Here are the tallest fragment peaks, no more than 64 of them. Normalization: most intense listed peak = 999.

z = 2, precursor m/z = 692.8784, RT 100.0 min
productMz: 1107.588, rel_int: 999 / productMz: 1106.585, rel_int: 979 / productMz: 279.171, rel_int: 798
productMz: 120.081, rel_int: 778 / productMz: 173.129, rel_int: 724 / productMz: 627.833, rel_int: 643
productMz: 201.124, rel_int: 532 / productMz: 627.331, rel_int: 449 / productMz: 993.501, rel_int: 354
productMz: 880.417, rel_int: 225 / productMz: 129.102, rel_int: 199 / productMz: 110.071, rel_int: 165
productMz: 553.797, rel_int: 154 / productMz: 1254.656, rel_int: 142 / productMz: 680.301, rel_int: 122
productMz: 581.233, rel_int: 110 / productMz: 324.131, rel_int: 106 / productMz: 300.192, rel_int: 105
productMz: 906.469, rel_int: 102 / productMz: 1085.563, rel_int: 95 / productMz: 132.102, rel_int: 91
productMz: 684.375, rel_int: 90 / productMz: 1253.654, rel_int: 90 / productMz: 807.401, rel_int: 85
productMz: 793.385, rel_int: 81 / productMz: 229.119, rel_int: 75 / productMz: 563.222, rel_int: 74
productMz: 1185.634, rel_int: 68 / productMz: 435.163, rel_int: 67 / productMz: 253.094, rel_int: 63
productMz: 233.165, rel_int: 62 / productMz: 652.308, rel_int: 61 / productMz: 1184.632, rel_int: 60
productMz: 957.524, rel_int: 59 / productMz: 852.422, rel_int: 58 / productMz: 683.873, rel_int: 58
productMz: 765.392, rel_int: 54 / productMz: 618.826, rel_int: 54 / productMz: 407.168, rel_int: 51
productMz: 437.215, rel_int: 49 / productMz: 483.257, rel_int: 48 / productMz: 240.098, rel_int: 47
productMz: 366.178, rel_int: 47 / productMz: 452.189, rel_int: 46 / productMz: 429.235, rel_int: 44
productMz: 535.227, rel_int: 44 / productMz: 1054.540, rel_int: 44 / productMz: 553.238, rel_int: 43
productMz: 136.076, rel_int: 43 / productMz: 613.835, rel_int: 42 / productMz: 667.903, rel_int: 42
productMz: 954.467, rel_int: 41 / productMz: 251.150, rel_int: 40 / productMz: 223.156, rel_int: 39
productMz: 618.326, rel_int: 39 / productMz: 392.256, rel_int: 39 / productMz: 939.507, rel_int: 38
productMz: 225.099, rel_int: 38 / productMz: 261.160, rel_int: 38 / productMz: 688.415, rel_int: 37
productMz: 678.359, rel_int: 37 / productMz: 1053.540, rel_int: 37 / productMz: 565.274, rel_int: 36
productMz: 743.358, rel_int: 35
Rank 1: SLVEQADHILFL
Probability correct: 99%
Mods: none
Error: +1.8 ppm
Matched intensity: 82%
Cleavages seen: 8 of 11
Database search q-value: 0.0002
From protein: Antigen peptide transporter 1 (TAP1, Q03518)
Taxon: Homo sapiens
Ion assignments: 110.071: imm. H, 120.081: imm. F, 132.102: y1+, 173.129: a2+, 201.124: b2+, 223.156: int(HI-CO), 225.099: int(DH-CO), 229.119: int(VE), 251.150: int(HI), 253.094: int(DH), 261.160: y2-H2O+, 279.171: y2+, 300.192: b3+, 324.131: int(ADH), 366.178: int(DHI), 392.256: y3+, 429.235: b4+, 437.215: int(ADHI), 452.189: int(QADH), 553.797: b10++, 618.326: b11-H2O++, 618.826: b11-H2O++ isotope, 627.331: b11++, 627.833: b11++ isotope, 683.873: parent-H2O++, 684.375: parent-H2O++ isotope, 743.358: b7+, 852.422: a8+, 880.417: b8+, 993.501: b9+, 1085.563: y9+, 1106.585: b10+, 1107.588: b10+ isotope, 1184.632: y10+, 1185.634: y10+ isotope, 1253.654: b11+

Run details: Species: Homo sapiens. Protease: none. The spectra come from Orbitrap Fusion, and fragmentation was by HCD.